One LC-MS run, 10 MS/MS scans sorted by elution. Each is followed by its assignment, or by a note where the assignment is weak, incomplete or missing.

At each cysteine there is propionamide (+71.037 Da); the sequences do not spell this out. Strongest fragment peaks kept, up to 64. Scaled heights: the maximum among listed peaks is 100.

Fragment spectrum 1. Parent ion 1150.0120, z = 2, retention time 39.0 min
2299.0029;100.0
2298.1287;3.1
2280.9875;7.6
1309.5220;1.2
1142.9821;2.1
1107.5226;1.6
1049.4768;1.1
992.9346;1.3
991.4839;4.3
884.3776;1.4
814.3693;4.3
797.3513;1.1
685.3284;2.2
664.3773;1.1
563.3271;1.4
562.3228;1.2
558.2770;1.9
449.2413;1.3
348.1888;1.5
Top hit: NSIQNQESYEDGPCTITSNK
Probability: 0.90
Other possibilities: none in contention
Fragment assignments: y3 (348.19), y4 (449.24), y5 (562.32), y9 (991.48), y17²⁺ (992.93), y18²⁺ (1049.48), b6 (685.33), b7 (814.37), b7-NH3 (797.35), b8-NH3 (884.38)

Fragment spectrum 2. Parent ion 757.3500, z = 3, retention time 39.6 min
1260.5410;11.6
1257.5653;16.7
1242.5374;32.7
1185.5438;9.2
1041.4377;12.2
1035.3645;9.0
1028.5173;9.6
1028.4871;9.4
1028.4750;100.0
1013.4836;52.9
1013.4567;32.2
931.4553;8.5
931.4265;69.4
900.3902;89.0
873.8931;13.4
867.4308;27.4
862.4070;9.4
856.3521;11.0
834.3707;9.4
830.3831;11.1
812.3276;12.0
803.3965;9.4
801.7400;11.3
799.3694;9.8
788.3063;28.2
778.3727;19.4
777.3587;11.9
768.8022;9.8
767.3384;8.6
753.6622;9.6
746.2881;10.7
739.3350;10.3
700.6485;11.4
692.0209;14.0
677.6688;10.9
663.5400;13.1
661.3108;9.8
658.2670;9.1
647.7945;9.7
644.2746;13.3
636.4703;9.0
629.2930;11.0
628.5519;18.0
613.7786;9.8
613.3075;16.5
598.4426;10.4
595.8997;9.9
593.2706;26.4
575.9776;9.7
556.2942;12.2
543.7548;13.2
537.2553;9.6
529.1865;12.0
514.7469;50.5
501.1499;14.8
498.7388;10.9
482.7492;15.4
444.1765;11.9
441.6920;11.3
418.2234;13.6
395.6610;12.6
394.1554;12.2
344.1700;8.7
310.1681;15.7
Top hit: HMSSSQELLGDGPPGPSSPM(ox)SR
Probability: 0.90
Other possibilities: none in contention
Fragment assignments: y5 (593.27), y7 (777.36), y8 (834.37), y9 (931.43), y10 (1028.49), y10²⁺ (514.75), y13 (1257.57), b6 (658.27), b7²⁺ (394.16), b8 (900.39), b9 (1013.48), b11 (1185.54), b12 (1242.54), y9-CH4SO (867.43), y10-CH4SO²⁺ (482.75), y17-NH3²⁺ (862.41), b8-H2O²⁺ (441.69), b17-H2O²⁺ (830.38), b18-H2O²⁺ (873.89)

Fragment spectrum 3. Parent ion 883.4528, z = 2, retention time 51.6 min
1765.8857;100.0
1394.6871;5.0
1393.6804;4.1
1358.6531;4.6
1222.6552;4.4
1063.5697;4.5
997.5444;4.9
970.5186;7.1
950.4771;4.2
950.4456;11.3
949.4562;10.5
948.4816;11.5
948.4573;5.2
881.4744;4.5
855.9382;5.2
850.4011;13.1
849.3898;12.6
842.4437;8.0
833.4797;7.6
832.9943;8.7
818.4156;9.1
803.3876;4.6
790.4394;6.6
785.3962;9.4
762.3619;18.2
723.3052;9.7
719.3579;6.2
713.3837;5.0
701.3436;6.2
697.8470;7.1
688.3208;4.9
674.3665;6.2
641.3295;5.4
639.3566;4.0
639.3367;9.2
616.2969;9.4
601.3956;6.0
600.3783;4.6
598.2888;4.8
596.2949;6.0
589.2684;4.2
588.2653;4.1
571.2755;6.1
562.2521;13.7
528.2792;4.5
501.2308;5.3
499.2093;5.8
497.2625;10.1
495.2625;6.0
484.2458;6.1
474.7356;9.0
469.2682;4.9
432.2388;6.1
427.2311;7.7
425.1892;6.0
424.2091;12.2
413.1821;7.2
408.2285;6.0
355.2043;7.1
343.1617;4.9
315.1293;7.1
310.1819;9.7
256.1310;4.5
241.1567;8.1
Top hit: VSSVSSSALVSSLHMM(ox)K
Probability: 0.45
Other possibilities: VSSVSSSALVSSLHM(ox)MK, 0.40
Fragment assignments (top candidate): y3 (425.19), y4 (562.25), y6 (762.36), y7 (849.39), y8 (948.46), y8²⁺ (474.74), y13 (1393.68), b9 (818.42), y7-CH4SO (785.40), y9-CH4SO (997.54), b3-H2O (256.13), b4-H2O (355.20), b7-H2O (616.30), prec (1765.89), y13 isotope (1394.69)

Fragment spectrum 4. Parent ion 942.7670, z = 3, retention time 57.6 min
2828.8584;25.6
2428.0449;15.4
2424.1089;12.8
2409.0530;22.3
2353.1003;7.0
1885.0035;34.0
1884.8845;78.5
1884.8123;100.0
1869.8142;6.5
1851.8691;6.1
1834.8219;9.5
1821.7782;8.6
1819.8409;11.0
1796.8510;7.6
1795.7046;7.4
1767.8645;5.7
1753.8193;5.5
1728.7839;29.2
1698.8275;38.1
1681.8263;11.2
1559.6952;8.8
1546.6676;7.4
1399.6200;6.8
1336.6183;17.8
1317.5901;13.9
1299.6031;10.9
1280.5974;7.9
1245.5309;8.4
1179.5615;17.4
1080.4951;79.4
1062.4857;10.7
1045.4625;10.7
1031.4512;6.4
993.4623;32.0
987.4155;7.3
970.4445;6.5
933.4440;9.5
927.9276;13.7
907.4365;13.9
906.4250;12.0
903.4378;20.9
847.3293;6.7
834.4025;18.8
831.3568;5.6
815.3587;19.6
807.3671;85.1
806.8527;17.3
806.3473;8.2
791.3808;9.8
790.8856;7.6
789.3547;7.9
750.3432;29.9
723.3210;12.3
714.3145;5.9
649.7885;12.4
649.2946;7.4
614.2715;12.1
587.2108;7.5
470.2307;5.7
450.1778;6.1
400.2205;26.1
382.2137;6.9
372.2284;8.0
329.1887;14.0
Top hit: SAGLAPDCEASATAETTVSSVGTCEAAGK
Probability: 0.90
Other possibilities: none in contention
Fragment assignments: y6 (649.29), y7 (750.34), y8 (807.37), y9 (906.43), y10 (993.46), y11 (1080.50), y12 (1179.56), y13 (1280.60), y16²⁺ (791.38), y18 (1753.82), b5 (400.22), b13 (1245.53), b16 (1546.67), y8-H2O (789.35), y11-H2O (1062.49), y24-H2O (2409.05), b5-H2O (382.21), b18-H2O (1728.78), int PDCEA (587.21), y9 isotope (907.44)

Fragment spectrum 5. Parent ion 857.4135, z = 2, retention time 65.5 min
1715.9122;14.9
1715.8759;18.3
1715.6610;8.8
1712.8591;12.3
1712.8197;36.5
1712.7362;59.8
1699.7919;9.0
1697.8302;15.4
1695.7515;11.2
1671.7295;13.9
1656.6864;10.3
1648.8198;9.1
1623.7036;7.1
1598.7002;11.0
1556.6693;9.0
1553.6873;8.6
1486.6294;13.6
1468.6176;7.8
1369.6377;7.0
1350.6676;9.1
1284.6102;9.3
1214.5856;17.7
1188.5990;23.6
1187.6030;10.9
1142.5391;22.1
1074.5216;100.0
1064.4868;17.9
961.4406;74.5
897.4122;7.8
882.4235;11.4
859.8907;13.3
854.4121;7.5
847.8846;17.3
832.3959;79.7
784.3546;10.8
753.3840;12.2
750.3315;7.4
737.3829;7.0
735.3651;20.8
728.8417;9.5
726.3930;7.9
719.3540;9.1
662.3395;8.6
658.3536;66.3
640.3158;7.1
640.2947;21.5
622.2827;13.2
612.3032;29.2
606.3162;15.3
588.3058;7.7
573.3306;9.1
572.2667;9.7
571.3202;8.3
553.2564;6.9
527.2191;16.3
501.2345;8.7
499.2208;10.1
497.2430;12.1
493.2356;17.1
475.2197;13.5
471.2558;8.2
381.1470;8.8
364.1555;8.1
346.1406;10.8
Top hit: FSEYLLECPSAEVR
Probability: 0.90
Other possibilities: none in contention
Fragment assignments: y6 (658.35), y7 (832.40), y8 (961.44), y9 (1074.52), y10 (1187.60), y11 (1350.67), b3 (364.16), b4 (527.22), b5 (640.29), b6 (753.38), b7 (882.42), b3-H2O (346.14), b5-H2O (622.28), b6-H2O (735.37), a4 (499.22), a5 (612.30)

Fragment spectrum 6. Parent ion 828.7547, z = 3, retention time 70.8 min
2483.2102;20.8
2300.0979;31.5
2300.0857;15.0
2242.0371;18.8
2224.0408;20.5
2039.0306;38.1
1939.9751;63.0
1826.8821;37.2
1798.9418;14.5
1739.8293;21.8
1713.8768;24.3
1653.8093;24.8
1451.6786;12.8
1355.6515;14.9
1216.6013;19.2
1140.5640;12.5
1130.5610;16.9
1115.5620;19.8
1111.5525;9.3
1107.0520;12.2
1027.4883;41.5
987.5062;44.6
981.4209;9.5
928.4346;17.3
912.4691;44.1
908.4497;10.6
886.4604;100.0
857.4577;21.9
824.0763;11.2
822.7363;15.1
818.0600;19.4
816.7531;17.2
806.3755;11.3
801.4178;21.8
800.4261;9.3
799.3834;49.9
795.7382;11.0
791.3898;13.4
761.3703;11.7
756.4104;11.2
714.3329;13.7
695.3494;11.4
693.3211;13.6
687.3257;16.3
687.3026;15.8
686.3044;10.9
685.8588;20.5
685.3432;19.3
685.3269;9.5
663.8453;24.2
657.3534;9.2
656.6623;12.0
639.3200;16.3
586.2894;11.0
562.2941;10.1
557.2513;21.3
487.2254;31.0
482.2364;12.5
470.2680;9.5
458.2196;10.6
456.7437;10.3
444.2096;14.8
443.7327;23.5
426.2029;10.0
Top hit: VQEEAEILDIQTQTPLNDQATK
Probability: 0.99
Other possibilities: none in contention
Fragment assignments: y5 (562.29), y8 (886.46), y8²⁺ (443.73), y9 (987.51), y10 (1115.56), y11 (1216.60), y16 (1798.94), b5 (557.25), b6 (686.30), b7 (799.38), b8 (912.47), b9 (1027.49), b10 (1140.56), y12-H2O²⁺ (663.85), prec-H2O³⁺ (822.74), int DIQT (458.22)

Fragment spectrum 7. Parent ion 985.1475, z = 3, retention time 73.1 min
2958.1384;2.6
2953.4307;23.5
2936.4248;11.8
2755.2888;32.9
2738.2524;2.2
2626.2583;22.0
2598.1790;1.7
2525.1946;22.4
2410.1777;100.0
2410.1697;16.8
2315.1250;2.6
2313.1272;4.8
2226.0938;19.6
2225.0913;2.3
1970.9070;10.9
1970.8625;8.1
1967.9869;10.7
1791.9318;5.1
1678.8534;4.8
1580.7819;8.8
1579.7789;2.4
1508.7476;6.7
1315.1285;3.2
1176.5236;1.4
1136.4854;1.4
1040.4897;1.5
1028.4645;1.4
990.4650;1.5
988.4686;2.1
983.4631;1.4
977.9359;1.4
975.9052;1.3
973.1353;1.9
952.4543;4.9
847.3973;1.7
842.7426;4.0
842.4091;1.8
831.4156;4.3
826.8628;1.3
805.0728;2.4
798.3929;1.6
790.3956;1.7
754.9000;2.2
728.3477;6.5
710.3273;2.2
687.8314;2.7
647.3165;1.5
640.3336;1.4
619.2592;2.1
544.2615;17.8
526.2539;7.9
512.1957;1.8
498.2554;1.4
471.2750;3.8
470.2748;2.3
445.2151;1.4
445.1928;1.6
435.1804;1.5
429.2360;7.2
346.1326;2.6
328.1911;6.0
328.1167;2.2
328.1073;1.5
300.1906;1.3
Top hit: VVETDPSPYCIVAPDTVIHCEGEPIK
Probability: 0.90
Other possibilities: none in contention
Fragment assignments: y8 (983.46), y13 (1508.75), y14 (1579.78), y14²⁺ (790.40), y15 (1678.85), y16 (1791.93), y19 (2226.09), y20 (2313.13), y21 (2410.18), y22 (2525.19), y23 (2626.26), y24 (2755.29), b3 (328.19), b4 (429.24), b5 (544.26), b7 (728.35), b9 (988.47), y15-NH3²⁺ (831.42), y24-NH3 (2738.25), b5-H2O (526.25), a3 (300.19), prec (2953.43), int VETD (445.19), int PSPYC (619.26)

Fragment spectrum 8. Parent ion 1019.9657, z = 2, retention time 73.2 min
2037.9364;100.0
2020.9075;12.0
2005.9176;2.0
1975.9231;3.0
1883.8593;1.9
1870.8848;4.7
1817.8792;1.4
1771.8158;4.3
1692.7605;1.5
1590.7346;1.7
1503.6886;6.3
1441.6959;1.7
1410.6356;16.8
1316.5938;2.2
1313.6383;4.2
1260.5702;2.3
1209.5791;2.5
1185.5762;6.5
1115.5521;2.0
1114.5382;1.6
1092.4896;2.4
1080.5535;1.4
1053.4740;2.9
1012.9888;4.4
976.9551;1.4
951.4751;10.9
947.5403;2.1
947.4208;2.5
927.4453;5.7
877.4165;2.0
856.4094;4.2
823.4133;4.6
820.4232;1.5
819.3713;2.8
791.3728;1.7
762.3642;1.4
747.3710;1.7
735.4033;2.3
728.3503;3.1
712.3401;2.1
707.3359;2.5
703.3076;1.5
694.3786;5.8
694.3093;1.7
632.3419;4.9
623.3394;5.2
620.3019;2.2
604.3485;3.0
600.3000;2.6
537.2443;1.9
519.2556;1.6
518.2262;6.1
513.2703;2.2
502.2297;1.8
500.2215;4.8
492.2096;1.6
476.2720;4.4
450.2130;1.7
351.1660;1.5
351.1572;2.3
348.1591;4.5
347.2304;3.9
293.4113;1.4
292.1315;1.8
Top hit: SM(ox)LTSPWQSEEEGSWLR
Probability: 0.90
Other possibilities: none in contention
Fragment assignments: y6 (747.37), y9 (1092.49), y12 (1503.69), y13 (1590.73), b3 (348.16), b7 (819.37), b8 (947.42), b5-H2O (518.23), a7 (791.37)

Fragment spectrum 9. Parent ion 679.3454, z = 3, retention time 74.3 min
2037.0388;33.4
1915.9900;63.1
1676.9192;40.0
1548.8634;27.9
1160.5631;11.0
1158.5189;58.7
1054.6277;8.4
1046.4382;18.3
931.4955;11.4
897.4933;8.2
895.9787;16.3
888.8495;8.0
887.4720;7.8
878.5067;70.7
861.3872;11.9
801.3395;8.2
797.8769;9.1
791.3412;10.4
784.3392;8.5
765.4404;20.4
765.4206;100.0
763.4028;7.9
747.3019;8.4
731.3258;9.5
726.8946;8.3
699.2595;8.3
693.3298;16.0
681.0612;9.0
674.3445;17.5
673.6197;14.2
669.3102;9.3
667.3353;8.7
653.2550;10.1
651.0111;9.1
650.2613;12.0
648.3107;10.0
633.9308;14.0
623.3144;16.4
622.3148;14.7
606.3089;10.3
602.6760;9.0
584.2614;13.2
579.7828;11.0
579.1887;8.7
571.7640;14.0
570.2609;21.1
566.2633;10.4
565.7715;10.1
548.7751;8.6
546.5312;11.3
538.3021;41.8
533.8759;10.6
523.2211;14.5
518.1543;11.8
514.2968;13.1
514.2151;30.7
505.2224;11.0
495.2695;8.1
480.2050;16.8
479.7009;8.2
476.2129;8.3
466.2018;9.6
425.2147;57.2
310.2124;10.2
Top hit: CADQRPESSLLNLISYR
Probability: 0.99
Other possibilities: none in contention
Fragment assignments: y3 (425.21), y4 (538.30), y6 (765.42), y7 (878.51), y15²⁺ (895.98), y16²⁺ (931.50), b8²⁺ (479.70), b9²⁺ (523.22), b10 (1158.52), b12²⁺ (693.33), y15-NH3²⁺ (887.47), b9-H2O²⁺ (514.22)

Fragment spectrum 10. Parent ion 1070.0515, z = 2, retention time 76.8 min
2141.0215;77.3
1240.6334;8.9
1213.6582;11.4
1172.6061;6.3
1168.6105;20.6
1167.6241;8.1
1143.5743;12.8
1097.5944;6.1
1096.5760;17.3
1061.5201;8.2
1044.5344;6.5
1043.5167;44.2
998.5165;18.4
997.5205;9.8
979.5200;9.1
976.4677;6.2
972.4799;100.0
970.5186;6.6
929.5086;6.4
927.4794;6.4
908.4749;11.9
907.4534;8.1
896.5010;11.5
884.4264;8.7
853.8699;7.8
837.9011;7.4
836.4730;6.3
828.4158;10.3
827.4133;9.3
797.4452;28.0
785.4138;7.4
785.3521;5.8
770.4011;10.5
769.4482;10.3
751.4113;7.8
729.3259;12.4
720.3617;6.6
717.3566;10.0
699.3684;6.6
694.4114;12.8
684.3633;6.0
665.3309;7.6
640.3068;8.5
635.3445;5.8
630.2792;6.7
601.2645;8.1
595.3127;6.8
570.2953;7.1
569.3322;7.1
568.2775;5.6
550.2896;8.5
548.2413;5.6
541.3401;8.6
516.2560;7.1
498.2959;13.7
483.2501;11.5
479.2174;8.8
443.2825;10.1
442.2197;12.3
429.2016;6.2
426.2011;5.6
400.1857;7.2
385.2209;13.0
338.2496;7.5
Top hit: GVIDLAEVEAVAPGTPTM(ox)GAPK
Probability: 0.90
Other possibilities: none in contention
Fragment assignments: y7 (717.36), y10 (972.48), y11 (1043.52), b5 (498.30), b6 (569.33), b8 (797.45), b10 (997.52), b11 (1096.58), b12 (1167.62), b9-H2O (908.47), b10-H2O (979.52), a8 (769.45), prec-NH3²⁺ (1061.52), int PGTPTM(ox) (601.26)

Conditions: The biological material was derived from Homo sapiens. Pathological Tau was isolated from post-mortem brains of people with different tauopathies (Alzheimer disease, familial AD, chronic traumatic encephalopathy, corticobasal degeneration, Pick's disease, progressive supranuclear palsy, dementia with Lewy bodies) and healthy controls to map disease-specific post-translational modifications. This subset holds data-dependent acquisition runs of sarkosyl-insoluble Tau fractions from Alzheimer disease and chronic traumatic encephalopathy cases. Conditions of this sample: material: cerebral cortex; clinical group: chronic traumatic encephalopathy; extract: sarkosyl-insoluble fraction. Proteins were cut into peptides with trypsin. The instrument was timsTOF Pro.